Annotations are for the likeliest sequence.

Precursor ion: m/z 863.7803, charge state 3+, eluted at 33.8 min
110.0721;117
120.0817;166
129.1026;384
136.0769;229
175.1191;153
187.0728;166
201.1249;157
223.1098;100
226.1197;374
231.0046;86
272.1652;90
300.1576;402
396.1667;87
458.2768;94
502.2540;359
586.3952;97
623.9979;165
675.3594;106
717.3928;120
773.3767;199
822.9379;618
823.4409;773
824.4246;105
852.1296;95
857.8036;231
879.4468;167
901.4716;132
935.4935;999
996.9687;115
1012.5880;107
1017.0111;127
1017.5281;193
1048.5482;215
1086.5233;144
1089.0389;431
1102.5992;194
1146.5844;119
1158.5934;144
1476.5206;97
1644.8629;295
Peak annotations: 175.1191 -> y1 +R; 458.2768 -> y4 +PVS; 773.3767 -> y7 +GEE; 901.4716 -> y8 +K; 1048.5482 -> y9 +F; 1644.8629 -> y15; 822.9379 -> y15++; 935.4935 -> y17++ +PQ; 1017.0111 -> y18++ +Y; 1089.0389 -> y20++ +SG; 187.0728 -> b2 +EG; 300.1576 -> b3 +L; 272.1652 -> a3; 201.1249 -> internal-IS; 226.1197 -> internal-PQ; 120.0817 -> imm F; 136.0769 -> imm Y; 823.4409 -> y15++ isotope
Likeliest peptide: EGLISGYPQPDGTLIFKGEEPVSR
Match confidence: good, 90%
PTMs: none; Elemental formula: C116H181N29O38; Mass error: +2.6 ppm; Cleavages seen: 11 of 23; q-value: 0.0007; Observed mass: 2588.319 Da; Residues the ladder does not order: E1-G2, S5-G6, P8-Q9, P10-I15, G18-E20, P21-S23

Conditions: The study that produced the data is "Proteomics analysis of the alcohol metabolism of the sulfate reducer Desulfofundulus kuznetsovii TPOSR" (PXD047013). Species sampled: Desulfofundulus sp. TPOSR. Recorded for this sample: strain: TPOSR (DSM 110707); genome: GCF_011393055.1; material: cells; treatment: lactate (20 mM) as electron donor; time: mid-exponential phase. Protein cleavage by trypsin. Peptides were fragmented with HCD and the spectra were recorded on Orbitrap Exploris 480.